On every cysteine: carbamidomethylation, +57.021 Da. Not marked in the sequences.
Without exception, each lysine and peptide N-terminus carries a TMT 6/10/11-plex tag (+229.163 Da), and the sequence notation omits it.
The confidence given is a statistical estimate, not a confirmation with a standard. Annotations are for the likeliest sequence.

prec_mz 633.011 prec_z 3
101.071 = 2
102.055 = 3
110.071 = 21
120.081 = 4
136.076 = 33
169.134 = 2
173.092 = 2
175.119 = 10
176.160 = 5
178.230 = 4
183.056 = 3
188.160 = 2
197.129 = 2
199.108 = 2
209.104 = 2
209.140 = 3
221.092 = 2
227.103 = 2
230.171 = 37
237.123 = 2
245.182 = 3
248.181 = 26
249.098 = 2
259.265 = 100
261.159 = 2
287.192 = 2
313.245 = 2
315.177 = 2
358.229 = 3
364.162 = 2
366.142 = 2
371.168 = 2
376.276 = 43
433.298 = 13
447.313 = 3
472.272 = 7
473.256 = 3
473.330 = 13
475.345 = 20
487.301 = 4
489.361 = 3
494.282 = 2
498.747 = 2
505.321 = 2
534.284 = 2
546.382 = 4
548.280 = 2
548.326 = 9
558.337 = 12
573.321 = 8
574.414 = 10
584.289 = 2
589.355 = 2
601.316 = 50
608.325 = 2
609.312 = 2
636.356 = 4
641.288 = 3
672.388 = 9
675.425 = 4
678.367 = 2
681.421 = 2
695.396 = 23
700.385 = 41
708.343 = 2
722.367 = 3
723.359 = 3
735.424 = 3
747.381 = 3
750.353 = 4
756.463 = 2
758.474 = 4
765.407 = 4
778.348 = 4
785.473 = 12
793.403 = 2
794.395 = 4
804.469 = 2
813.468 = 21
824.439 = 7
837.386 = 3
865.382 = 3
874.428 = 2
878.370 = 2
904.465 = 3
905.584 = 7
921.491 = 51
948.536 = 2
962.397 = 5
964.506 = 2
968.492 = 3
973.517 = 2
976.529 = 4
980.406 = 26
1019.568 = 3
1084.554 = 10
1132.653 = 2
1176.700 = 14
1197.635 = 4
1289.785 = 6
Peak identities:
imm Q: 101.071
imm E: 102.055
imm H: 110.071
imm Y: 136.076
y1: 175.119
whole tag: 230.171
b1: 287.192
b2: 358.229
internal PEH: 364.162
b3: 472.272
y4: 487.301
y5: 558.337
a4: 573.321
b4-NH3: 584.289
b4: 601.316
a5: 672.388
y6-NH3: 678.367
y6: 695.396
b5: 700.385
a6: 785.473
b6: 813.468
y7: 824.439
y8-NH3: 904.465
y8: 921.491
a7: 948.536
b7: 976.529
y9: 1084.554
y10: 1197.635
Potential peptides:
1. GANEVLYPEHAQALR (confident, 99%)
Mods: only the fixed ones; Chemical formula: C81[13C]4H134N23[15N]O25; Theoretical neutral mass: 1896.0057 Da; Share of listed intensity explained: 46%; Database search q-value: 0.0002; Protein match: Pyridoxine kinase (pdxK, P39610); Species: Bacillus subtilis; Neutral mass: 1896.011 Da

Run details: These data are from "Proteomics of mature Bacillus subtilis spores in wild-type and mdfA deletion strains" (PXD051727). Sample origin: Bacillus subtilis PY79. Sample conditions: strain: PY79; material: mature spores; extract: high pH reversed-phase peptide fraction; fraction: 2. Enzymatic digestion was performed using trypsin. The mass spectrometer was Orbitrap Fusion.